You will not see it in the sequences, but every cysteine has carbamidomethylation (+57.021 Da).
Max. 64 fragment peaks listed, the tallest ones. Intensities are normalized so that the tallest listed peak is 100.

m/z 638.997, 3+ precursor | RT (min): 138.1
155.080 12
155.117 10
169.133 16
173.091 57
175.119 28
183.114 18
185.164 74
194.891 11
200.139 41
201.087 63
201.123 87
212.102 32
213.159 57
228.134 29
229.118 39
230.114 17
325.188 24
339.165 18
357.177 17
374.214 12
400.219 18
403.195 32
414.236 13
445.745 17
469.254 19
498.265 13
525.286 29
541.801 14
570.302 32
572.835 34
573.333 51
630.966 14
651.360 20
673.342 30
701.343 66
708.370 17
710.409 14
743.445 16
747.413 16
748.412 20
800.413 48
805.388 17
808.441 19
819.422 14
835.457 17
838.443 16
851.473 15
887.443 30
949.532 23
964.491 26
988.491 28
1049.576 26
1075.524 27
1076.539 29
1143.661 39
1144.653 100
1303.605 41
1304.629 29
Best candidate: VIVTGAAPMSTSVMTFFR - very high
Modifications: none
Elemental formula: C86H139N21O24S2
Monoisotopic mass: 1913.9743 Da
Intensity explained: 29%
Cleavages seen: 10 of 17
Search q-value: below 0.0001
Precursor neutral mass: 1913.969 Da
Explained peaks: a2 185.164, y5 701.343, b2 213.159, y6 800.413, y11 1303.605, y4 570.302, int TGA-H2O 212.102, y7 887.443, y8 988.491, y1 175.119, y9 1075.524, y3 469.254, int TGA 230.114

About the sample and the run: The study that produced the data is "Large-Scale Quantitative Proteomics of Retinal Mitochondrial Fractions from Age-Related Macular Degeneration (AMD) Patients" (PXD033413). Source species: Homo sapiens. Experimental condition: material: retinal pigment epithelium, organelle-enriched fraction; clinical group: early AMD (Minnesota Grading System stage 2). The peptides result from digestion with trypsin. Spectrometer: Orbitrap Fusion Lumos.